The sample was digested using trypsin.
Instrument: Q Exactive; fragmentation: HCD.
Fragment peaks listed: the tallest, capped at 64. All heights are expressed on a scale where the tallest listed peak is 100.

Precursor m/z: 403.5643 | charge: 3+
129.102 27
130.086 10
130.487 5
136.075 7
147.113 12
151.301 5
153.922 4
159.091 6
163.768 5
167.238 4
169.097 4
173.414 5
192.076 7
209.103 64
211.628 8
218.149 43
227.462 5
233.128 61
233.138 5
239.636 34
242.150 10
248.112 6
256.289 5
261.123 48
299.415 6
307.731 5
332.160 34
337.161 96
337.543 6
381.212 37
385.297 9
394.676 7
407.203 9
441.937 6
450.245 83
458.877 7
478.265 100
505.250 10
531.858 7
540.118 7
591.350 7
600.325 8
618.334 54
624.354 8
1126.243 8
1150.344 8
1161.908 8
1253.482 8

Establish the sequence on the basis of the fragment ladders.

With a charge of 3+, the precursor at m/z 403.5643 amounts to 1207.671 Da as a neutral molecule.

In the y series, reading runs from the C-terminus and begins at water plus a proton (19.018):
y1 147.113: +128.095 = K
y2 218.149: +71.036 = A
y3 381.212: +163.063 = Y
y4 478.265: +97.053 = P
y5 591.350: +113.085 = L/I
What is left from the last y ion to MH+: 617.33 = a gap that this step does not resolve

Take a proton (1.007) as the start and read the b series from the N-terminus:
b2 209.103: +208.096 = a gap that may be A + H (this step gives no order)
b3 337.161: +128.058 = Q
b4 450.245: +113.084 = L/I
b6 618.334: +168.089 = a gap that may be A + P (this step gives no order)

From these steps alone: (208.096 Da)QL(168.089 Da)LPYAK. I and L are not distinguished.

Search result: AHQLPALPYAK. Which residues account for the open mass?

AH weighs 208.096, for the gap of 208.096.
PA weighs 168.090, for the gap of 168.089.
Peptide mass: 1207.671 Da (calculated).

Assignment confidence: near certain, 99%
Fragment matches:
mz,ion
147.113,y1 +K
218.149,y2 +A
381.212,y3 +Y
478.265,y4 +P
239.636,y4 2+
591.350,y5 +L
209.103,b2 +AH
337.161,b3 +Q
450.245,b4 +L
618.334,b6 +PA
129.102,y1-H2O
130.086,y1-NH3
600.325,b6-H2O
169.097,internal-PA
233.128,internal-PY-CO
242.150,internal-QL
261.123,internal-PY
332.160,internal-PYA
136.075,Y immonium